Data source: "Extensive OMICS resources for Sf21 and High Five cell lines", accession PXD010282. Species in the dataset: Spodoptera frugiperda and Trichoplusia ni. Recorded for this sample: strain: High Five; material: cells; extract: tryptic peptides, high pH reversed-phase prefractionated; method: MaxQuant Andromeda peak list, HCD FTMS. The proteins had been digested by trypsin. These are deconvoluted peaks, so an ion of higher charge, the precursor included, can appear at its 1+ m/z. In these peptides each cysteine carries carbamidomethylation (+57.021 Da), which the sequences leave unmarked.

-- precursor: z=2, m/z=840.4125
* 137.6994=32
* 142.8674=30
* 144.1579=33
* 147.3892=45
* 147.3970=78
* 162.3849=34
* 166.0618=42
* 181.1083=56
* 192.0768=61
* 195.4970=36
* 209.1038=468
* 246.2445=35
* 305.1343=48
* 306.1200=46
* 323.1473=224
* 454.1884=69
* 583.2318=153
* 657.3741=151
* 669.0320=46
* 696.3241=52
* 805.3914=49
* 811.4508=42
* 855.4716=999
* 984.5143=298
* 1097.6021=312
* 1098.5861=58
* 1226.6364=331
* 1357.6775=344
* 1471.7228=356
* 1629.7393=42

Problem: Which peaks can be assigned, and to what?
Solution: 181.1083 (a_2), 209.1038 (b_2), 305.1343 (b_3-H2O), 306.1200 (b_3-NH3), 323.1473 (b_3), 454.1884 (b_4), 583.2318 (b_5), 657.3741 (y_6), 696.3241 (b_6), 855.4716 (y_8), 984.5143 (y_9), 1097.6021 (y_10), 1226.6364 (y_11), 1357.6775 (y_12), 1471.7228 (y_13)

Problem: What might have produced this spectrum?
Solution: AHNMELEPTPGNTLR
Est. probability: 0.99